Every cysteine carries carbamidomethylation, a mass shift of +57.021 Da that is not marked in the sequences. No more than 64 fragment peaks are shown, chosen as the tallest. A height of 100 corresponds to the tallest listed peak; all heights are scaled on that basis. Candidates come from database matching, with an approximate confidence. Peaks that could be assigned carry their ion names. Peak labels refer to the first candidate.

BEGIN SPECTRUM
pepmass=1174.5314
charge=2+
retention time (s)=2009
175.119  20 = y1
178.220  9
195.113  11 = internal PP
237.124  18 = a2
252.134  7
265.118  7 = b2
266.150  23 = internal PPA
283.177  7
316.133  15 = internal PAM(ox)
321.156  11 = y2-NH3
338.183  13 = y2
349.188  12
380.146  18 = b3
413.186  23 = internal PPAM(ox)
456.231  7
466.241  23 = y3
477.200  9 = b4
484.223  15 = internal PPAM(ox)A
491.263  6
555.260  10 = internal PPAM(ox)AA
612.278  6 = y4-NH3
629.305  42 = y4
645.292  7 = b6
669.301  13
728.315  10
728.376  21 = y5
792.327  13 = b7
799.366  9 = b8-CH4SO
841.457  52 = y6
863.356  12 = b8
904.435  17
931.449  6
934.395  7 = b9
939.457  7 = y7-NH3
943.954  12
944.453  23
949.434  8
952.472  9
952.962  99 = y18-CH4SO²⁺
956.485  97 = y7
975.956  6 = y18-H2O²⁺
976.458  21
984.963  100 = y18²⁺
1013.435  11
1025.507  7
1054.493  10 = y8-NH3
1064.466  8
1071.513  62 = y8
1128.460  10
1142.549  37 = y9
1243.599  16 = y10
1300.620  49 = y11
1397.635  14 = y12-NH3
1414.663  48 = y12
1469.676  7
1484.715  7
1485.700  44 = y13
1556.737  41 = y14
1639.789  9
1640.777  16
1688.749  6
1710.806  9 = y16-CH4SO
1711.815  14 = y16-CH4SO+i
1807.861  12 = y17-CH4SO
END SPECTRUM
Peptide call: TYDPPAM(ox)AANGTAN(deam)DIVYQYR, 99%
PTMs: oxidation on M7 and deamidation on N14 | Calculated mass: 2347.0427 Da | Precursor mass error: +2.4 ppm | Bonds covered: 18 of 20 | Precursor neutral mass: 2347.048 Da | Stretches of unproven order: T1-Y2, P5-A6

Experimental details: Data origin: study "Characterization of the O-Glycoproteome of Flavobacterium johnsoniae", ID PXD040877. Organism of origin: Flavobacterium johnsoniae UW101. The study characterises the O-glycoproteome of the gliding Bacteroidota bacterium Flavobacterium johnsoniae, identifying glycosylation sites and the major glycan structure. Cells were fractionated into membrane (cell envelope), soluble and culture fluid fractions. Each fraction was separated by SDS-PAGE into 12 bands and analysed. Conditions of this sample: strain: UW101; extract: SDS-PAGE gel bands, trypsin digest. Peptides were produced with trypsin as the protease. What were the spectra measured on? Orbitrap Fusion Lumos.